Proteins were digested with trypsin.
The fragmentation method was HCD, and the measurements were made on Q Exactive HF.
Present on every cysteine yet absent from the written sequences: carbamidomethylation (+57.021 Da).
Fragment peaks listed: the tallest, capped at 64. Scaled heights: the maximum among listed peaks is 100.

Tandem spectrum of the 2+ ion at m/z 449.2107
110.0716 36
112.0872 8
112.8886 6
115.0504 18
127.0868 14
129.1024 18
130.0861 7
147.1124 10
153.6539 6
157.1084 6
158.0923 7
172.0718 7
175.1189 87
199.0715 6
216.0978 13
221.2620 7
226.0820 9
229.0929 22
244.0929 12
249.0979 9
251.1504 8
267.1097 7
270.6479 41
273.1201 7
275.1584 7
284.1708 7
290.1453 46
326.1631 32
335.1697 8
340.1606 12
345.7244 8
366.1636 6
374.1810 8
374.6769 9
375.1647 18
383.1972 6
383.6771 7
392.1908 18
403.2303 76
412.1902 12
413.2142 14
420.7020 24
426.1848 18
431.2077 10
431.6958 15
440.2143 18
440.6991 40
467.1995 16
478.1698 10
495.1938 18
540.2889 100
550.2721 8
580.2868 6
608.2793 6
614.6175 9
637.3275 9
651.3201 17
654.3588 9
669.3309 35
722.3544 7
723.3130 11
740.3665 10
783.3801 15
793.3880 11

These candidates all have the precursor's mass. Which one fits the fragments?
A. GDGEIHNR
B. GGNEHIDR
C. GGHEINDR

Choose B, GGNEHIDR. Looking at matched b and y ions, we get 3 for A, 15 for B and 8 for C.

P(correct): 0.99
Fragment annotation: H immonium 110.0716 | R-NH3 immonium 112.0872 | b2 115.0504 | y1-H2O 157.1084 | y1-NH3 158.0923 | int. GN 172.0718 | y1 175.1189 | int. NE-CO 216.0978 | int. NE-H2O 226.0820 | b3 229.0929 | int. NE 244.0929 | int. EH-H2O 249.0979 | int. HI 251.1504 | int. EH 267.1097 | y4++ 270.6479 | y2-NH3 273.1201 | y2 290.1453 | y5-H2O++ 326.1631 | y5++ 335.1697 | y6-NH3++ 383.6771 | y6++ 392.1908 | y3 403.2303 | y7-NH3++ 412.1902 | y7++ 420.7020 | parent-NH3++ 440.6991 | a5 467.1995 | b5-NH3 478.1698 | b5 495.1938 | y4 540.2889 | a6 580.2868 | b6 608.2793 | y5-H2O 651.3201 | y5 669.3309 | b7 723.3130 | y6 783.3801